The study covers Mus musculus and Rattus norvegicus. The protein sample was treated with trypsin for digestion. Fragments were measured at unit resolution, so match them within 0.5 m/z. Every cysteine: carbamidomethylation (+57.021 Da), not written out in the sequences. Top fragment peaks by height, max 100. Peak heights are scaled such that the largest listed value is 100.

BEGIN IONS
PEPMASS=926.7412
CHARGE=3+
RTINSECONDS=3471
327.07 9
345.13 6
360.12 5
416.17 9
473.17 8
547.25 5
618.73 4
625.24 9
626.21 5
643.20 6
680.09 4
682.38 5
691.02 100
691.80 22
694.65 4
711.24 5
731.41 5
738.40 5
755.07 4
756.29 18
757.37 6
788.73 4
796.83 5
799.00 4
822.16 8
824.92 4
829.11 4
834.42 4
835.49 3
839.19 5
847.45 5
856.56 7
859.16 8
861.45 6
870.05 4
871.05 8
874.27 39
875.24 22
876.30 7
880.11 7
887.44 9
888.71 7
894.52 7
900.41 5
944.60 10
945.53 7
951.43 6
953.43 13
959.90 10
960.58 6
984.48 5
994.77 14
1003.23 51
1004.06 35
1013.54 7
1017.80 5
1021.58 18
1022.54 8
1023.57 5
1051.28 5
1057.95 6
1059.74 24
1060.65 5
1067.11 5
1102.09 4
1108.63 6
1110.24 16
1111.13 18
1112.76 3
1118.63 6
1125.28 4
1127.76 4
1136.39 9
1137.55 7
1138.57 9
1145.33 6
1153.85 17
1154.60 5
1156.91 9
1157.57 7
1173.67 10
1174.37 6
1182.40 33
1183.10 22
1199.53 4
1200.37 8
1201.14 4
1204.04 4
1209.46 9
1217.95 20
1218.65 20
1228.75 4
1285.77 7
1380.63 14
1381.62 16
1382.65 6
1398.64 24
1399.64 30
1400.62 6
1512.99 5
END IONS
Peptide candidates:
1. (+27.99)-MGQAGSTISNSHAQPFDFPDDSQNAK | 0.85
Error: +1.1 ppm; Matched intensity: 48%; Bonds covered: 14 of 25; Organism: Mus musculus; Precursor neutral mass: 2777.202 Da; Residues whose order the peaks leave open: M1-Q3, N10-H12, P15-F16, P19-D21, S22-K26
Peak identities: 547.25 is y5, 874.27 is y8 +PDD, 1021.58 is y9 +F, 1136.39 is y10 +D, 1380.63 is y12 +PF, 755.07 is y13++ +Q, 959.90 is y17++, 1003.23 is y18++ +S, 1059.74 is y19++ +I, 1110.24 is y20++ +T, 1153.85 is y21++ +S, 1182.40 is y22++ +G, 1217.95 is y23++ +A, 345.13 is b3 +(+27.99)-MGQ, 416.17 is b4 +A, 473.17 is b5 +G, 861.45 is b9, 1199.53 is b12 +NSH, 1398.64 is b14 +AQ, 327.07 is b3-H2O, 756.29 is b8-H2O, 1381.62 is b14-NH3, 691.02 is y12++ or b14-H2O++, 875.24 is y8 13C, 1022.54 is y9 13C, 1137.55 is y10 13C, 1382.65 is b14-NH3 13C